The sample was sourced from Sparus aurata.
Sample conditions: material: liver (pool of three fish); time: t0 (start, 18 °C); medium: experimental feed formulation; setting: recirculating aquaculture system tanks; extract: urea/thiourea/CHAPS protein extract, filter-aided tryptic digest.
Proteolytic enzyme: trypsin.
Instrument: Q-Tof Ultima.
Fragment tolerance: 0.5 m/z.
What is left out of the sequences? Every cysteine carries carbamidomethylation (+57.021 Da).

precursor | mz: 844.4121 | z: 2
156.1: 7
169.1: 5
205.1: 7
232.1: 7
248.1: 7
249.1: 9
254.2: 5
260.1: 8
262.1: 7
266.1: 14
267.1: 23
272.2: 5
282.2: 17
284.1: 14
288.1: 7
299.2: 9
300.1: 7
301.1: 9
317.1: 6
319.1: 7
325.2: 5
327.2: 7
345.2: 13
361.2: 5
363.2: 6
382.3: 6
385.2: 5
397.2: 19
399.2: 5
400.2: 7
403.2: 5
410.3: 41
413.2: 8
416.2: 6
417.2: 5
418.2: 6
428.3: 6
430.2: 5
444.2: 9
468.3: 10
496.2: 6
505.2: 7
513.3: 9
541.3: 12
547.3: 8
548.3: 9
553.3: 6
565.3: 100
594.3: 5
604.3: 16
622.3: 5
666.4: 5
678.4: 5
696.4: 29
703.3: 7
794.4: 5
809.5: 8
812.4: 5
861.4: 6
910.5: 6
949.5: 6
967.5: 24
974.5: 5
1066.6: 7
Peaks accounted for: 156.1 (y1), 284.1 (y2), 397.2 (y3), 468.3 (y4), 565.3 (y5), 696.4 (y6), 809.5 (y7), 910.5 (y8), 967.5 (y9), 1066.6 (y10), 361.2 (b4), 622.3 (b6), 266.1 (y2-H2O), 267.1 (y2-NH3), 547.3 (y5-H2O), 548.3 (y5-NH3), 678.4 (y6-H2O), 949.5 (y9-H2O), 444.2 (b5-H2O), 604.3 (b6-H2O), 703.3 (b7-H2O), 861.4 (b9-H2O), 974.5 (b10-H2O), 594.3 (a6)
Possible sequences: {"VGFGTCVGTIMPALQH": "99%"}
Modifications: only the fixed ones
Formula: C74H118N20O21S2
Monoisotopic mass: 1686.8222 Da
Precursor error: -7.4 ppm
Matched intensity: 52%
Cleavages seen: 11 of 15
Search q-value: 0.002
Protein match: Fumarylacetoacetase (FAH, A0A671THW5)
Location: 419-434
Taxon: Sparus aurata